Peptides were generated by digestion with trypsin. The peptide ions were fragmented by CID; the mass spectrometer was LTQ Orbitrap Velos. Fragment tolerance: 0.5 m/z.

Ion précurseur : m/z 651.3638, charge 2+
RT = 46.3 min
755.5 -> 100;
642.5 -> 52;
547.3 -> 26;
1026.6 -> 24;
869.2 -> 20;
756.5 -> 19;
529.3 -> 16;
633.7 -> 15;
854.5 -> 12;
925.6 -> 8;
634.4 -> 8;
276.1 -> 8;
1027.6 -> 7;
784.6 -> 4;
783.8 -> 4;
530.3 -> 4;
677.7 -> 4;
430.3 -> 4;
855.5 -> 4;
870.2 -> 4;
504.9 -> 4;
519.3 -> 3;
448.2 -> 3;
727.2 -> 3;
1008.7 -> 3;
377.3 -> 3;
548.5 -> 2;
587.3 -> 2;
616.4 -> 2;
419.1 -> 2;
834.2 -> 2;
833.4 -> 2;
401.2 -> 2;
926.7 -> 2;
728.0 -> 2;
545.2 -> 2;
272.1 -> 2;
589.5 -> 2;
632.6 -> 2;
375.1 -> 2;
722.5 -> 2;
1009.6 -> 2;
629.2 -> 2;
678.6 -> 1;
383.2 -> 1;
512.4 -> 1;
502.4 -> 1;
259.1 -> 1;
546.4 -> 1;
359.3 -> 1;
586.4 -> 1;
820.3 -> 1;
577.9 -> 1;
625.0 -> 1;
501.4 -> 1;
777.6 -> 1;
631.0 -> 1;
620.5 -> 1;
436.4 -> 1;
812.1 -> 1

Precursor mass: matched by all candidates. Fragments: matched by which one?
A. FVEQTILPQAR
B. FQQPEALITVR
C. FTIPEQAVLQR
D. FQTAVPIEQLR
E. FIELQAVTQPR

(D)
Ion types: b and y; matched: 2 for A, 6 for B, 2 for C, 10 for D and 4 for E.

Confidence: confident, 99%
Assignments: 276.1 [b_2]; 377.3 [b_3]; 430.3 [b_4-H2O]; 448.2 [b_4]; 504.9 [y_9-H2O^2+]; 519.3 [a_5]; 529.3 [b_5-H2O]; 547.3 [b_5]; 548.5 [b_5 M+1]; 616.4 [a_6]; 642.5 [precursor-H2O^2+]; 755.5 [y_6]; 756.5 [y_6 M+1]; 854.5 [y_7]; 855.5 [y_7 M+1]; 925.6 [y_8]; 926.7 [y_8 M+1]; 1008.7 [y_9-H2O]; 1026.6 [y_9]; 1027.6 [y_9 M+1]